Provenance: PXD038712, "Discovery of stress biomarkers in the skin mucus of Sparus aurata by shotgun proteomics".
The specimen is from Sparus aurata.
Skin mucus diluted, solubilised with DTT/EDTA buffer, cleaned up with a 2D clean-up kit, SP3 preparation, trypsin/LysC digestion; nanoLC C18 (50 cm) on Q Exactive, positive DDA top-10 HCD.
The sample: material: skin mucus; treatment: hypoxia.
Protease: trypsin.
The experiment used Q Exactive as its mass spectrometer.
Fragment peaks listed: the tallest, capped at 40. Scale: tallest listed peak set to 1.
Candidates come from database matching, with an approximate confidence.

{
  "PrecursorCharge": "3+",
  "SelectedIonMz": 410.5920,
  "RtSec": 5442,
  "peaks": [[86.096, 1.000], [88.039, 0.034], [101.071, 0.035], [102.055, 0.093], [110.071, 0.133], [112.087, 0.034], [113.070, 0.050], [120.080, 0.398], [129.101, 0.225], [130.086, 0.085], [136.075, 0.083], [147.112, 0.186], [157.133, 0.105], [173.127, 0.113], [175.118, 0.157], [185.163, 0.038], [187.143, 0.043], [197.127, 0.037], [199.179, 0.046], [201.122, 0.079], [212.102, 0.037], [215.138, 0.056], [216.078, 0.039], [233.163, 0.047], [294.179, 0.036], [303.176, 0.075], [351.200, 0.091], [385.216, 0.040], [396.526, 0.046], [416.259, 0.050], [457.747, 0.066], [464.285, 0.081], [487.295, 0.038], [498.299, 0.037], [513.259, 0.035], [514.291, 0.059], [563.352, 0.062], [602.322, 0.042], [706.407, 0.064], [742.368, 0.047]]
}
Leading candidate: LKPNTLVLGFK [99%]
Modifications: none; Bond coverage: 5 of 10; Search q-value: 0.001; Protein match: Solute carrier family 12 member 2 (SLC12A2, A0A671XM00); Location: 846-856; Taxon: Sparus aurata; Observed mass: 1228.754 Da
Explained peaks:
86.096,L/I immonium
120.080,F immonium
129.101,y1-H2O
147.112,y1
351.200,y3
130.086,y1-NH3
464.285,y4
563.352,y5
215.138,internal TL
187.143,internal TL-CO
212.102,internal PN
197.127,internal TL-H2O
294.179,y2